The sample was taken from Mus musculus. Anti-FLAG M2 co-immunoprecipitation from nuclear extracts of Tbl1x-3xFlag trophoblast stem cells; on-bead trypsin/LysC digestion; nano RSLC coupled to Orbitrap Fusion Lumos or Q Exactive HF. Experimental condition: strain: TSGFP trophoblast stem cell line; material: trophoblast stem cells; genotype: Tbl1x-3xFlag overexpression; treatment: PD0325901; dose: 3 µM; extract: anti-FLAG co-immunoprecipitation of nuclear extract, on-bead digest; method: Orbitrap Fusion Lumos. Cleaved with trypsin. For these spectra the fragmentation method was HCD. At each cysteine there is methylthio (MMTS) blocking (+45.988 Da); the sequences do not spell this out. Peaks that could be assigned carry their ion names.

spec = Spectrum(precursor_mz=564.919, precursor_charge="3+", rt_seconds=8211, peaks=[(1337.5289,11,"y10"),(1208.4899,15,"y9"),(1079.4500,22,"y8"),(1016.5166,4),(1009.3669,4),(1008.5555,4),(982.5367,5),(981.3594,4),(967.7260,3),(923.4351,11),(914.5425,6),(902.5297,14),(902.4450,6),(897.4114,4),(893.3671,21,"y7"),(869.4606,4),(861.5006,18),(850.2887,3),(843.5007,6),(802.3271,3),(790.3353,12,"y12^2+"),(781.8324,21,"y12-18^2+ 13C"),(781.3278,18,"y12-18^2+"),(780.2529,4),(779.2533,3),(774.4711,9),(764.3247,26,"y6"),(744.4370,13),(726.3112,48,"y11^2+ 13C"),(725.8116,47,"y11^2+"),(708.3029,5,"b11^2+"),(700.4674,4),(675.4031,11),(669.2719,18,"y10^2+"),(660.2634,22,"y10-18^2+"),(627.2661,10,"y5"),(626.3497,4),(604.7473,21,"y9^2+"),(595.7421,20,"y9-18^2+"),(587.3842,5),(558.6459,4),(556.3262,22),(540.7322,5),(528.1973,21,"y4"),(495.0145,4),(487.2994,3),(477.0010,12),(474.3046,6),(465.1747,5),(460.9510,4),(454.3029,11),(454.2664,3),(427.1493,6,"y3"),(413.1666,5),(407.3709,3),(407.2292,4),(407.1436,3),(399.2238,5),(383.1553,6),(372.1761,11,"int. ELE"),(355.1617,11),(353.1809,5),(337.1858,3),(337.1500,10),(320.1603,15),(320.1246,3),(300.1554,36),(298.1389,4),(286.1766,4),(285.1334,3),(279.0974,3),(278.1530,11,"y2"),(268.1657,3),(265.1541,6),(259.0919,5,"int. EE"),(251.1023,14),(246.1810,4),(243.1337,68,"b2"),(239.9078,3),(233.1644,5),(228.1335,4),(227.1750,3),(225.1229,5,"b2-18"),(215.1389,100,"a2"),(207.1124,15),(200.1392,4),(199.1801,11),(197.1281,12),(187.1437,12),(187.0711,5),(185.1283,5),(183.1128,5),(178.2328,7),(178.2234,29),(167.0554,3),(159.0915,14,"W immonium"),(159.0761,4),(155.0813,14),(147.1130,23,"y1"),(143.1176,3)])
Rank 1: IELEEWEHVTCMK (secure)
Intensity explained: 53% | Organism: Mus musculus | Precursor neutral mass: 1691.735 Da | Stretches of unproven order: none